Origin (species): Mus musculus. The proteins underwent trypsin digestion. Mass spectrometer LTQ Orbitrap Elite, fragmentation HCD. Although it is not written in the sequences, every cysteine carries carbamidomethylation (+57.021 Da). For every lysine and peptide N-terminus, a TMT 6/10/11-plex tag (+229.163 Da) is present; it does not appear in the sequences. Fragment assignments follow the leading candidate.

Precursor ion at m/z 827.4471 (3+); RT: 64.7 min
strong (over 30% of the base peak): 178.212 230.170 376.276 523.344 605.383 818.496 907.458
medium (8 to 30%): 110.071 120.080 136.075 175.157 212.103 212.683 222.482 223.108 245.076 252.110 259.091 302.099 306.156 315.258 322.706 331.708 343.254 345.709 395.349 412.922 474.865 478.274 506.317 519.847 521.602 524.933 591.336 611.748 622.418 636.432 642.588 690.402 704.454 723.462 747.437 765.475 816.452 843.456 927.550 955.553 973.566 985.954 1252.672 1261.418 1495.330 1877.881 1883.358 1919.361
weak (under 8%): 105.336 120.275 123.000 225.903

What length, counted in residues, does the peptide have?
17 amino acid residues.

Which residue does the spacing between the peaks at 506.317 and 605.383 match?
The gap amounts to 99.066; the matching residue is valine (V) at residue mass 99.068.

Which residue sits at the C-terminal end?
K, lysine.

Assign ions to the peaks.
y1 at 376.276; y2 at 523.344; y3 at 636.432; y4 at 765.475; b1 at 343.254; b2 at 506.317; b3 at 605.383; b4 at 704.454; b5 at 818.496; b6 at 955.553; a1 at 315.258; internal PN at 212.103; internal NH at 252.110; Imm-H at 110.071; Imm-F at 120.080; Imm-Y at 136.075; cleaved tag at 230.170

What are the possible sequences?
LYVVNHPNM(ox)DSTVEIFK (confidence 95%)